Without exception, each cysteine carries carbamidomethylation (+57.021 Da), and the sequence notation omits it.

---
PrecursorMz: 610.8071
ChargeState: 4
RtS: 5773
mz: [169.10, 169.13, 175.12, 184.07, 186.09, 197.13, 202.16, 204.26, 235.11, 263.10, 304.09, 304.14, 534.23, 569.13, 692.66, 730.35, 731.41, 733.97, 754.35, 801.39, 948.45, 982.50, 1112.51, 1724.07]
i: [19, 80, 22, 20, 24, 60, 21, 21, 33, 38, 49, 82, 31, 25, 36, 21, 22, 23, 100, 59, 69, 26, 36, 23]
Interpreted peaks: 175.12 -> y(1) +R, 754.35 -> y(6), 1112.51 -> y(9) +MNL, 534.23 -> b(4), 730.35 -> b(6) +PV, 801.39 -> b(7) +A, 948.45 -> b(8) +F
Matches:
#1 DDRFPVAFLAPVMNLPEEHSR (prob. 90%)
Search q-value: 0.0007
From protein: Lipopolysaccharide-binding protein (LBP, Q2TBI0)
Location: 255-275
Protein's organism: Bos taurus
Observed mass: 2439.199 Da
Order not shown by the fragments: D1-F4, P5-V6, L9-V12, M13-L15, P16-S20

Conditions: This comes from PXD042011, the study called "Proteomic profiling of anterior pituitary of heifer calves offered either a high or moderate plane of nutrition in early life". The sample derives from Bos taurus. Frozen pituitary tissue was bead-homogenised and the protein extracted, then digested with the PreOmics iST kit. Label-free LC-MS/MS used an M-Class UPLC coupled to a Q Exactive HF-X in random order. Proteins were quantified with MaxQuant. The sample: material: anterior pituitary; time: 21 weeks of age. Proteolysis: trypsin. Spectra were acquired by HCD fragmentation.